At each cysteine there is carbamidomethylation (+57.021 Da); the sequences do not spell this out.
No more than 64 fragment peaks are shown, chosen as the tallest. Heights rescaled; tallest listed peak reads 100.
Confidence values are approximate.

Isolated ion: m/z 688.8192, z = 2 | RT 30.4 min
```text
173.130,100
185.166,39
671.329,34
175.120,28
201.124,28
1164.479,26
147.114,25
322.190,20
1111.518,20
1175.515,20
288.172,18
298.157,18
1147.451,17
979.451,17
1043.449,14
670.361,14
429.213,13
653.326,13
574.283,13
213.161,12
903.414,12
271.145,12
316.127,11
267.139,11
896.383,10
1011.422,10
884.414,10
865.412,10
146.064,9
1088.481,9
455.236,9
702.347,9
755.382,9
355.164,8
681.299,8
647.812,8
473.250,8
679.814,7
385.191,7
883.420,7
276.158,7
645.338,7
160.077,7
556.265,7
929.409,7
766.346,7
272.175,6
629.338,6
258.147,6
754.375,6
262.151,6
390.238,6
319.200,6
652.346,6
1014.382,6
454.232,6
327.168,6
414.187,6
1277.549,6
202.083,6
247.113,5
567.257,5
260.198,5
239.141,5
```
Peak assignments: y1 = 175.120 | a2 = 185.166 | b2 = 213.161 | y4 = 567.257 | p-H2O++ = 679.814 | y5 = 681.299 | y7 = 896.383 | y8 = 1011.422 | y9-NH3 = 1147.451 | y9 = 1164.479 | y10 = 1277.549
Likeliest peptide: VIH[Oxidation]DSQNNYDR
Assignment confidence: probable
Mods: oxidation on H3 | Elemental formula: C56H85N19O22 | Precursor error: +8.8 ppm | Matched intensity: 21% | Backbone bonds with an ion: 7 of 10 | Organism: Bombyx mori | Measured neutral mass: 1375.624 Da

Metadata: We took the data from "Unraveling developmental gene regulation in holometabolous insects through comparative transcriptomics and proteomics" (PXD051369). Organism: Bombyx mori. Recorded for this sample: material: whole animal; time: egg, freshly laid (white); stage: egg. Proteolysis was carried out with trypsin. Recorded with HCD fragmentation (instrument: Orbitrap Exploris 480).